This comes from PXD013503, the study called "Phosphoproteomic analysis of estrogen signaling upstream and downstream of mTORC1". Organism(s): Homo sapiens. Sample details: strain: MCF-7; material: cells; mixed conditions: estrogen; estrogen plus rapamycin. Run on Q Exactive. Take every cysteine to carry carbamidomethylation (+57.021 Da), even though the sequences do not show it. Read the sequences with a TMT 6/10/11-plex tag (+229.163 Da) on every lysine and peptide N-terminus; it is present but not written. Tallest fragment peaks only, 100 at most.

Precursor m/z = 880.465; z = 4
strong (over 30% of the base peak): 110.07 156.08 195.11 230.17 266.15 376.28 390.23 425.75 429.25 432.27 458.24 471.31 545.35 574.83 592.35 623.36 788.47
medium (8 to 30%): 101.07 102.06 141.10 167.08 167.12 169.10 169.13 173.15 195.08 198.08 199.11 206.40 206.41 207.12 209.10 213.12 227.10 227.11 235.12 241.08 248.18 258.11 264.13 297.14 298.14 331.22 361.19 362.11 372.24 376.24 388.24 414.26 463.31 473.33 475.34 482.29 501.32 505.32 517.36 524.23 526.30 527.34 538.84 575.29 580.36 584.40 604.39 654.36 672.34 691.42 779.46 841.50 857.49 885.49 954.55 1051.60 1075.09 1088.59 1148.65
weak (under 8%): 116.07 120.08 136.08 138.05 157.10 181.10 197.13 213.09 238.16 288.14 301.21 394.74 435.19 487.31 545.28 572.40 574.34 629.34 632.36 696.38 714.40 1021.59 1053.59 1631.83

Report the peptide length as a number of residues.
28 residues long.

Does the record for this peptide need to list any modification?
Yes, the peptide is modified: phosphorylation on S23.

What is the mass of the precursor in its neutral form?
The m/z less the proton mass (1.00728), all multiplied by 4, is 3517.831 Da.

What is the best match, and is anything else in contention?
TTIPHALLTWRPNSGETAPPPPS(+79.97)PVSEK
Confidence in the match: very high, 99%

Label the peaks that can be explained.
376.28 y1; 505.32 y2; 592.35 y3; 691.42 y4; 788.47 y5; 394.74 y5++; 575.29 y8++; 672.34 y10++; 331.22 b1; 432.27 b2; 545.35 b3; 779.46 b5; 390.23 b5++; 425.75 b6++; 482.29 b7++; 538.84 b8++; 1088.59 b18++; 487.31 y2-H2O; 574.34 y3-H2O; 857.49 y6-H3PO4; 429.25 y6-H3PO4++; 954.55 y7-H3PO4; 1051.60 y8-H3PO4; 526.30 y8-H3PO4++; 1148.65 y9-H3PO4; 574.83 y9-H3PO4++; 623.36 y10-H3PO4++; 414.26 b2-H2O; 527.34 b3-H2O; 580.36 b9-H2O++; 517.36 a3; 141.10 internal AP-CO; 167.12 internal PP-CO; 169.10 internal AP; 169.13 internal PV-CO; 195.11 internal PP; 197.13 internal PV; 207.12 internal PH-CO; 209.10 internal HA; 235.12 internal PH; 266.15 internal APP; 362.11 internal PPS(+79.97); 102.06 immonium E; 110.07 immonium H; 230.17 intact tag

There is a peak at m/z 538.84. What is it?
The identity of the m/z 538.84 peak is b8++: the first 8 residues (TTIPHALL), charge 2+.

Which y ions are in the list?
y1, y2, y3, y4, y5, y8 and y10.

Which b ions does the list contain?
b1, b2, b3, b5, b6, b7, b8 and b18.